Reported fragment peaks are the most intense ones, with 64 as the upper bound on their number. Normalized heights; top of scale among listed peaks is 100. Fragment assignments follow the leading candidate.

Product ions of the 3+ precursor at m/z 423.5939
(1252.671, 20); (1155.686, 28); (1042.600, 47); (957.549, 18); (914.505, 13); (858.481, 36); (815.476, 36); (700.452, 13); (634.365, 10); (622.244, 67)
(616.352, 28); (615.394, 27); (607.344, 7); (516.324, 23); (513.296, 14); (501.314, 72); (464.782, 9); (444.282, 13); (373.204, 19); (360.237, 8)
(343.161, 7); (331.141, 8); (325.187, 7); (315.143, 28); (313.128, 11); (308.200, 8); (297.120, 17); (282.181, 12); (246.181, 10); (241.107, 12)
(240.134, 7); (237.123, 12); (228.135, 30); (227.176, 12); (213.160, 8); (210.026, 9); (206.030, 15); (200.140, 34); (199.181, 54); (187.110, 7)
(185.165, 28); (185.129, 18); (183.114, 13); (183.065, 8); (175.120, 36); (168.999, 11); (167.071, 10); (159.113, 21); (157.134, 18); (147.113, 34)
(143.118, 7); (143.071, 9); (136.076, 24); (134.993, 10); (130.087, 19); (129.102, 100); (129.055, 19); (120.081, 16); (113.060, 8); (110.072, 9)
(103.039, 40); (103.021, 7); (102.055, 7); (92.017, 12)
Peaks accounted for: 147.113 (y1 +K), 501.314 (y4 +PTR), 700.452 (y6 +AK), 815.476 (y7 +D), 464.782 (y8^2 +L), 1042.600 (y9 +N), 1155.686 (y10 +L), 227.176 (b2 +LL), 129.102 (y1-H2O), 130.087 (y1-NH3), 513.296 (y9-NH3^2), 199.181 (a2), 343.161 (internal NLD)
Top candidate: LLNLDAKPTRK
Probability: 0.99
Formula: C56H101N17O16
Precursor error: -1.1 ppm
Matched intensity: 34%
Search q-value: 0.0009
Observed mass: 1267.760 Da
Residues whose order the peaks leave open: A6-K7, P8-R10

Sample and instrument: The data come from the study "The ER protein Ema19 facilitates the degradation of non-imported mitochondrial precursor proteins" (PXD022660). Species listed for the study: Chlamydomonas reinhardtii and Saccharomyces cerevisiae. Conditions of this sample: material: cell lysate; medium: full medium with 2% glucose; extract: GFP-Trap co-immunoprecipitation, on-bead tryptic digest. Enzymatic digestion was performed using trypsin. Spectra from Q Exactive HF. The peak lists were processed by MaxQuant, which moves fragments of known charge to their 1+ m/z.